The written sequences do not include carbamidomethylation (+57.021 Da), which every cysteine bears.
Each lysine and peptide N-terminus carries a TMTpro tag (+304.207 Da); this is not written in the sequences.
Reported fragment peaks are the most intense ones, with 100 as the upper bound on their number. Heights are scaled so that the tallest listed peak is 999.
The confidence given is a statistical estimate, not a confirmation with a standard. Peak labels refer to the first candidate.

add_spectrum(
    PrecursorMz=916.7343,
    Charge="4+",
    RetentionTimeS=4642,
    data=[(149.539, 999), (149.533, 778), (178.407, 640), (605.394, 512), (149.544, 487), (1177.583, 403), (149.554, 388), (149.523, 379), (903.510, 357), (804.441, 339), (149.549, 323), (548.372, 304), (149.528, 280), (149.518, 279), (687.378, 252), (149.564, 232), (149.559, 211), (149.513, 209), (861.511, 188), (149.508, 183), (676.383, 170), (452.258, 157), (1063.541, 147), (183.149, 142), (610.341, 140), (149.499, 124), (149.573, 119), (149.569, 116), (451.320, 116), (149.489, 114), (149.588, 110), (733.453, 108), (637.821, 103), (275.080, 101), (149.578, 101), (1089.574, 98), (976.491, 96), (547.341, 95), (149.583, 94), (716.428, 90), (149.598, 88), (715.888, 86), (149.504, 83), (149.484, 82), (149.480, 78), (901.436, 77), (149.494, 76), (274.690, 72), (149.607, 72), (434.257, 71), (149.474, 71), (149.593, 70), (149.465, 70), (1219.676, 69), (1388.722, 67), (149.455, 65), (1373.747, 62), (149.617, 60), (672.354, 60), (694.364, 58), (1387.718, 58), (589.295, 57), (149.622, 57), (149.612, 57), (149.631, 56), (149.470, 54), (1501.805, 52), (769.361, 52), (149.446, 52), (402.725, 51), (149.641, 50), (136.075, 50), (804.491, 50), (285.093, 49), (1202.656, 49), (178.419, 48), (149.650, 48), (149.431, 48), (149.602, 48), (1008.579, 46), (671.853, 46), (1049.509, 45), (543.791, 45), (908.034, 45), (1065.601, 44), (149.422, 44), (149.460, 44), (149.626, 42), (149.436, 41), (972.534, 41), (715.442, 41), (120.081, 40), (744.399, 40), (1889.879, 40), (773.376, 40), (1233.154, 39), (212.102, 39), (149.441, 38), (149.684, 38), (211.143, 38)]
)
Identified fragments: y3 605.394, b7 1177.583, b5 903.510, b4 804.441, y2 548.372, y12^2 687.378, y6 861.511, b3 676.383, b6 1063.541, y10^2 610.341, y1 451.320, y4 733.453, b2 547.341, y4-17 716.428, y13^2 715.888, y2^2 274.690, b1 434.257, y10 1219.676, b9 iso1 1388.722, y12 1373.747, b9 1387.718, imm. Y 136.075, y5 804.491, y10-17 1202.656, y7 1008.579, y8 1065.601, y4-18 715.442, imm. F 120.081, y14^2 744.399, internal-GGP 212.102
Putative IDs: {"ELEQVCNPIISGLYQGAGGPGPGGFGAQGPK": "very strong, 99%"}
Mods: only the fixed ones | Molecular formula: C150[13C]14H257N39[15N]4O49S | Mass error: +1.9 ppm | Cleavages seen: 20 of 30 | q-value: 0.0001 | Source protein: Heat shock 70 kDa protein 1A (HSPA1A, P0DMV8) | Position in protein: 598-628 | Organism: Homo sapiens | Precursor neutral mass: 3662.908 Da

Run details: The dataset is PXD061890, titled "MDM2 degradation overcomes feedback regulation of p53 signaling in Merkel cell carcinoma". Material from Homo sapiens was analysed. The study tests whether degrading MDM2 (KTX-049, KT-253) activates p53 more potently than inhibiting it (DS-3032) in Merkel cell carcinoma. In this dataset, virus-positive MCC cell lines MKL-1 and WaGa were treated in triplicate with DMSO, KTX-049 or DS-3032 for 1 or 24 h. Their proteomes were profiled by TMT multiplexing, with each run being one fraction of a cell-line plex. Enzyme: trypsin. Spectra were recorded on Orbitrap Fusion Lumos using HCD fragmentation.